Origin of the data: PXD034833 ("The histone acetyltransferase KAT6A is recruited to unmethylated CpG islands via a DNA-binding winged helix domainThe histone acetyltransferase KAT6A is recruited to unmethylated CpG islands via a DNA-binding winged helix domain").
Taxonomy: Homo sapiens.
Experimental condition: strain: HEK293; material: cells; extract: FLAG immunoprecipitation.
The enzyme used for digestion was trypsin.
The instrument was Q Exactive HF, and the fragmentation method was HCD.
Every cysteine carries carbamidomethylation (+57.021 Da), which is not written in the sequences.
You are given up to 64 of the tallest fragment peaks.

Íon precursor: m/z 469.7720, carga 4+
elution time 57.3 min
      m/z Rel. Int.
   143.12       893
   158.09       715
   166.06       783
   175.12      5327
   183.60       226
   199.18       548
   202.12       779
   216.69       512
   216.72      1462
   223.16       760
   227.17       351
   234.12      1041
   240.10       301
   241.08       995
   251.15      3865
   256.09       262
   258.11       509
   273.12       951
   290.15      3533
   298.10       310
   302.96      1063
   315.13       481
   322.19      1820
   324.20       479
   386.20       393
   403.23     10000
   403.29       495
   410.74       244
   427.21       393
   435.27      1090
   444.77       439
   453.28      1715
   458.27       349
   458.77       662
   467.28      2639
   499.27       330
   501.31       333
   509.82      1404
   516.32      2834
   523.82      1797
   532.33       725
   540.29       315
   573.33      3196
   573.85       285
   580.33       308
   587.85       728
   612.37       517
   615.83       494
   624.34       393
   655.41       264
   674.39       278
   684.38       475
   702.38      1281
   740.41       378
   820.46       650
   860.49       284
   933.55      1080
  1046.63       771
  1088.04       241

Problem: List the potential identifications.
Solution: LHAIKEQLIQEGLLDR
Confidence: 0.99
Runners-up: -

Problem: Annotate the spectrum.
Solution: 158.09 y1-NH3, 175.12 y1, 199.18 int. LI-CO, 202.12 y3++, 223.16 a2, 227.17 int. LI, 240.10 int. EQ-H2O, 251.15 b2, 258.11 int. EQ, 273.12 y2-NH3, 290.15 y2, 315.13 int. QEG, 322.19 b3, 386.20 y3-NH3, 403.23 y3, 410.74 b7++, 435.27 b4, 458.27 b8-H2O++, 458.77 b8-NH3++, 467.28 b8++, 516.32 y4, 523.82 b9++, 573.33 y5, 587.85 b10++, 674.39 b6-H2O, 702.38 y6, 820.46 b7, 933.55 b8, 1046.63 b9

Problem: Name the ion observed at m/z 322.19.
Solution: For m/z 322.19, the assignment is b3: the first 3 residues (LHA), charge 1+.

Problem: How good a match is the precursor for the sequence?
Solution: Calc. m/z 469.7717, error +0.6 ppm.

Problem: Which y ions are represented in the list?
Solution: y1, y2, y3, y4, y5 and y6.